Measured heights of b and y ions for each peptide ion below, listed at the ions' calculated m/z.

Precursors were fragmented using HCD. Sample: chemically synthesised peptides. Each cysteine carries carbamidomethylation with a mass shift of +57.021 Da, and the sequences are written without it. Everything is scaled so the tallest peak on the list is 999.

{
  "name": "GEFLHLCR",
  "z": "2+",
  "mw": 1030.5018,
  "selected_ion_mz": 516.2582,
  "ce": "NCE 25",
  "mz_values": [175.12,187.07,293.15,334.14,335.15,349.69,423.23,447.22,448.23,487.75,584.28,585.29,697.37,698.38,845.45,857.40],
  "intensity_values": [80,160,250,500,240,220,689,80,420,70,180,999,120,360,210,50],
  "label": ["y1","b2","y4^2","b3","y2","y5^2","y6^2","b4","y3","y7^2","b5","y4","b6","y5","y6","b7"]
}

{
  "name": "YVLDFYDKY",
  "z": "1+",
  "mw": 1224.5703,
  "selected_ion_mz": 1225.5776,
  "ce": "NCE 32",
  "mz_values": [263.14,310.18,376.22,425.20,491.25,588.27,638.32,735.33,801.38,850.36,916.41,963.45,1044.50,1062.51],
  "intensity_values": [999,430,70,320,589,270,160,230,30,120,40,110,40,70],
  "label": ["b2","y2","b3","y3","b4","y4","b5","y5","b6","y6","b7","y7","b8","y8"]
}

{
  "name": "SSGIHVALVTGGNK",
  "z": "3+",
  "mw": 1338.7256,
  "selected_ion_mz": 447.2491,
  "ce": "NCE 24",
  "mz_values": [147.11,175.07,238.63,261.16,288.16,291.16,318.18,326.67,375.20,383.22,432.75,476.25,482.24,483.27,498.29,554.83,575.31,581.30,583.34,626.85,652.34,688.40,759.44,765.43,858.50,864.49],
  "intensity_values": [20,160,190,30,50,20,60,60,390,50,20,999,60,30,200,20,250,60,539,350,240,100,140,519,70,110],
  "label": ["y1","b2","y5^2","y2","y6^2","b6^2","y3","b7^2","y4","b8^2","b9^2","y5","b5","b10^2","y10^2","y11^2","y6","b6","y12^2","y13^2","b7","y7","y8","b8","y9","b9"]
}

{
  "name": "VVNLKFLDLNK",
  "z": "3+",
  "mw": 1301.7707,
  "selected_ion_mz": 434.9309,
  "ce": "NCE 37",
  "mz_values": [147.11,199.14,245.14,261.16,313.19,374.24,439.26,489.27,495.80,552.82,602.35,701.43,749.42,877.51,990.60],
  "intensity_values": [559,370,30,999,170,500,190,599,60,70,559,40,939,509,110],
  "label": ["y1","b2","y4^2","y2","b3","y3","y7^2","y4","y8^2","y9^2","y5","b6","y6","y7","y8"]
}

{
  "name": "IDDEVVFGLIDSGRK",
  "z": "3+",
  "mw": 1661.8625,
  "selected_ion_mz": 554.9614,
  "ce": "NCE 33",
  "mz_values": [147.11,224.14,229.12,281.65,303.21,338.19,344.15,360.24,394.73,423.25,447.27,473.19,496.78,546.31,562.29,572.26,595.85,660.37,671.32,675.38,717.88,775.40,788.46,845.48,875.41,988.50,992.55,1091.62,1190.69],
  "intensity_values": [70,30,599,30,10,120,879,70,70,180,579,130,509,460,769,90,260,140,50,649,360,500,210,909,70,10,999,420,50],
  "label": ["y1","y4^2","b2","y5^2","y2","y6^2","b3","y3","y7^2","y8^2","y4","b4","y9^2","y10^2","y5","b5","y11^2","y12^2","b6","y6","y13^2","y14^2","y7","y8","b8","b9","y9","y10","y11"]
}

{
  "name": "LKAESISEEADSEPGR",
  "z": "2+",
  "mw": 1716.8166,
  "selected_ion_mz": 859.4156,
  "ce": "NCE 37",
  "mz_values": [175.12,242.19,313.22,329.19,458.24,529.30,545.27,660.29,731.33,802.87,860.37,989.42,1076.45,1189.53,1276.57,1405.61,1476.64],
  "intensity_values": [240,260,170,979,80,110,929,90,270,60,260,180,999,300,509,300,779],
  "label": ["y1","b2","b3","y3","y4","b5","y5","y6","y7","y15^2","y8","y9","y10","y11","y12","y13","y14"]
}

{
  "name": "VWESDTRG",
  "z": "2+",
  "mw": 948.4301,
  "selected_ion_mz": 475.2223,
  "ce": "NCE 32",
  "mz_values": [286.15,333.19,425.69,448.22,535.25,664.29,850.37],
  "intensity_values": [150,569,30,50,360,999,250],
  "label": ["b2","y3","y7^2","y4","y5","y6","y7"]
}

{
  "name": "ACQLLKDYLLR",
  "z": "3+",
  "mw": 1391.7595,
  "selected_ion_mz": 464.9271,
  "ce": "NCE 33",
  "mz_values": [175.12,232.08,282.68,288.20,360.13,401.29,404.24,460.78,473.22,517.32,564.35,581.35,586.30,661.37,679.38,807.47,829.42,920.56,992.49,1033.64],
  "intensity_values": [310,330,10,270,180,350,340,170,90,180,689,190,10,440,999,539,50,440,10,150],
  "label": ["y1","b2","y4^2","y2","b3","y3","y6^2","y7^2","b4","y8^2","y4","y9^2","b5","y10^2","y5","y6","b7","y7","b8","y8"]
}

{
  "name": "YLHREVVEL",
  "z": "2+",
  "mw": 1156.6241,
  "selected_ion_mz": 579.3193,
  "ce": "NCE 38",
  "mz_values": [132.10,261.14,285.66,350.18,360.21,399.72,414.21,441.25,449.25,513.77,570.31,699.36,744.43,798.43,881.48,897.49,994.57,1026.54],
  "intensity_values": [584,56,45,898,22,674,202,79,112,56,236,898,258,965,999,517,146,270],
  "label": ["y1","y2","b4^2","b5^2","y3","b6^2","b3","y7^2","b7^2","b8^2","b4","b5","y6","b6","y7","b7","y8","b8"]
}

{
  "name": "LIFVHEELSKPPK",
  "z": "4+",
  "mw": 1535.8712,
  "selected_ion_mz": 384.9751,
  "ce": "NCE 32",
  "mz_values": [147.11,171.11,227.18,244.17,341.22,355.53,388.55,437.57,464.26,469.31,532.79,556.35,582.32,655.86,669.43,798.47,868.46,927.51,1064.57],
  "intensity_values": [250,100,80,380,999,90,40,70,20,50,579,120,120,200,70,100,20,160,30],
  "label": ["y1","y3^2","b2","y2","y3","y9^3","y10^3","y11^3","y8^2","y4","y9^2","y5","y10^2","y11^2","y6","y7","b7","y8","y9"]
}